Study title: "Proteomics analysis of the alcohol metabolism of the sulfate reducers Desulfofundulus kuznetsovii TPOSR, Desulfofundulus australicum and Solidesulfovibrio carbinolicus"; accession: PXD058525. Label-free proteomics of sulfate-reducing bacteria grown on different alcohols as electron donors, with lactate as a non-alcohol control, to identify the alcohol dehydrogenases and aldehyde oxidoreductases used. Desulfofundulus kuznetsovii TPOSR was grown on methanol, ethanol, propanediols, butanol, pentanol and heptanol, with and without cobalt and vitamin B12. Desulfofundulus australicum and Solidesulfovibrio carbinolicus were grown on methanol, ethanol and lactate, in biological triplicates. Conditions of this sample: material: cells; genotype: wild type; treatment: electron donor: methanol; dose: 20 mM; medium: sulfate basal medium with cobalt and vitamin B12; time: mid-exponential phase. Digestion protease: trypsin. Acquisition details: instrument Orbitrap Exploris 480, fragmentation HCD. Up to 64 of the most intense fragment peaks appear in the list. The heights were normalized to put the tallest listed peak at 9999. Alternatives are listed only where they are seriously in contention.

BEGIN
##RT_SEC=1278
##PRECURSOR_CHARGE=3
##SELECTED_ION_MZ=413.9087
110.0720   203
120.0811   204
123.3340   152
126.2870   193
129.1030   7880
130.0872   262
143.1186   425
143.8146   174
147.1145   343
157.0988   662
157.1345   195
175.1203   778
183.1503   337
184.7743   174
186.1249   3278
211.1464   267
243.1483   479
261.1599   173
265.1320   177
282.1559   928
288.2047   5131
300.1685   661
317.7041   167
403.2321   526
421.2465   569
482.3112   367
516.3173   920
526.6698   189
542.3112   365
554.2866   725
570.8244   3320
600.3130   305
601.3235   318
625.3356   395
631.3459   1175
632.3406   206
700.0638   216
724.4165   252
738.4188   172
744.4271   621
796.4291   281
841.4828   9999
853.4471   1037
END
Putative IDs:
* VGGGKPIDIDIR | 99%
Molecular formula: C54H94N16O17
Precursor error: +4.8 ppm
Share of listed intensity explained: 83%
Backbone bonds with an ion: 9 of 11
From protein: Sigma-54-dependent Fis family transcriptional regulator (C3Y92_04970, A0A4P6HHX0)
Observed mass: 1238.704 Da
Interpreted peaks: 841.4828 [y(7)]; 129.1030 [a(2)]; 288.2047 [y(2)]; 570.8244 [y(11)^2]; 186.1249 [a(3)]; 631.3459 [y(5)]; 516.3173 [y(4)]; 175.1203 [y(1)]; 554.2866 [int PIDID]; 157.0988 [b(2)]; 300.1685 [int GGGK]; 744.4271 [y(6)]; 421.2465 [y(7)^2]; 403.2321 [y(3)]; 243.1483 [int GGK]; 542.3112 [y(10)^2]; 183.1503 [int PI-28]; 211.1464 [int PI]